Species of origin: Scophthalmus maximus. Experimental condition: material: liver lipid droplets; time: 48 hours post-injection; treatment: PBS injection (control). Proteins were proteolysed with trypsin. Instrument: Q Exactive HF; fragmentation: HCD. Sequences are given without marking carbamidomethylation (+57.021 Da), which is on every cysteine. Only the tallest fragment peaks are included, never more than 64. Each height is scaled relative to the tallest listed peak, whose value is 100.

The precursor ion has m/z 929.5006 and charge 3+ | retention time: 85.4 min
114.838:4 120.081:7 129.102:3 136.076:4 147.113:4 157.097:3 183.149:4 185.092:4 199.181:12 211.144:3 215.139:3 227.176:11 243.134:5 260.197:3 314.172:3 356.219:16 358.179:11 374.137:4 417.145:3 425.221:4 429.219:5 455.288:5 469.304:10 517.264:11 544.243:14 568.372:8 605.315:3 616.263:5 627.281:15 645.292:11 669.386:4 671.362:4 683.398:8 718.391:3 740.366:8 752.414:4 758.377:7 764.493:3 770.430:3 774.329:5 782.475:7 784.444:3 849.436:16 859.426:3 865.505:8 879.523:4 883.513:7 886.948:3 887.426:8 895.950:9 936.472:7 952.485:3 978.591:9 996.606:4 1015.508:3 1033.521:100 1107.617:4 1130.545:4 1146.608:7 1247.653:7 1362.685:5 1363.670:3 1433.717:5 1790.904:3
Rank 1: LIELVDVTLPIM[Oxidation]ADTLPSPFSEEIK (almost certain, 99%)
Modifications: oxidation on M12
Elemental formula: C127H208N26O41S
Monoisotopic mass: 2785.4711 Da
Mass error: +3.2 ppm
Matched intensity: 77%
Bond coverage: 17 of 24
Measured neutral mass: 2785.480 Da
Order taken from the database: V7-T8, P10-M12, P19-F20, S21-E23
Ions assigned:
114.838 4 unassigned
120.081 7 immonium F
129.102 3 y1-H2O
136.076 4 unassigned
147.113 4 y1
157.097 3 int PS-CO
183.149 4 int LP-CO
185.092 4 int PS
199.181 12 a2
211.144 3 int LP
215.139 3 int TL
227.176 11 b2
243.134 5 int IE
260.197 3 y2
314.172 3 int VDV
356.219 16 b3
358.179 11 int PIM[Oxidation]
374.137 4 unassigned
417.145 3 unassigned
425.221 4 y7++
429.219 5 int PIM[Oxidation]A
455.288 5 int IELV
469.304 10 b4
517.264 11 y9++
544.243 14 int PIM[Oxidation]AD
568.372 8 b5
605.315 3 y5
616.263 5 unassigned
627.281 15 unassigned
645.292 11 int PIM[Oxidation]ADT
669.386 4 unassigned
671.362 4 unassigned
683.398 8 b6
718.391 3 unassigned
740.366 8 unassigned
752.414 4 unassigned
758.377 7 unassigned
764.493 3 unassigned
770.430 3 unassigned
774.329 5 unassigned
782.475 7 unassigned
784.444 3 unassigned
849.436 16 y7
859.426 3 unassigned
865.505 8 b8-H2O
879.523 4 unassigned
883.513 7 b8
886.948 3 y16-H2O++
887.426 8 unassigned
895.950 9 y16++
936.472 7 y8
952.485 3 y17++
978.591 9 b9-H2O
996.606 4 b9
1015.508 3 y9-H2O
1033.521 100 y9
1107.617 4 unassigned
1130.545 4 unassigned
1146.608 7 y10
1247.653 7 y11
1362.685 5 y12
1363.670 3 unassigned
1433.717 5 y13
1790.904 3 y16